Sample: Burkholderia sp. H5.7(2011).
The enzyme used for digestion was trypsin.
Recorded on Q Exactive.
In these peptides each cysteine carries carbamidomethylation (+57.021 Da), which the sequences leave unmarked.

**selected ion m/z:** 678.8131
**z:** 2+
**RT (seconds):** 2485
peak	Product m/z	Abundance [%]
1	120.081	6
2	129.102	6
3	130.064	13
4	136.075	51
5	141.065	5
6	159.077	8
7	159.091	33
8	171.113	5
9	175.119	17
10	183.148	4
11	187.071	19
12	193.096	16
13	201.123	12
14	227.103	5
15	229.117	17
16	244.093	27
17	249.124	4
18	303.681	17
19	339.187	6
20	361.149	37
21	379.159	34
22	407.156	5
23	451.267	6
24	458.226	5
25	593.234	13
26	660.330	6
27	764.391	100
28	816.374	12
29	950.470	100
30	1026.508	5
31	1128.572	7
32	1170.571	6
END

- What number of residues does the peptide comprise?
  It contains 11 residues.

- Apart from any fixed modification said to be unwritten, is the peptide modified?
  No, none to report.

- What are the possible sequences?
    ADGYWSPELYR	99%

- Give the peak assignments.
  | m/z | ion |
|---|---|
| 136.075 | Imm-Y |
| 159.077 | a(2) |
| 159.091 | Imm-W |
| 175.119 | y(1) |
| 187.071 | b(2) |
| 227.103 | internal PE |
| 244.093 | b(3) |
| 339.187 | y(5)^2+ |
| 379.159 | a(4) |
| 407.156 | b(4) |
| 451.267 | y(3) |
| 593.234 | b(5) |
| 660.330 | y(5)-NH3 |
| 764.391 | y(6) |
| 950.470 | y(7) |
| 1170.571 | y(9) |

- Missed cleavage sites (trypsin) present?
  None were missed.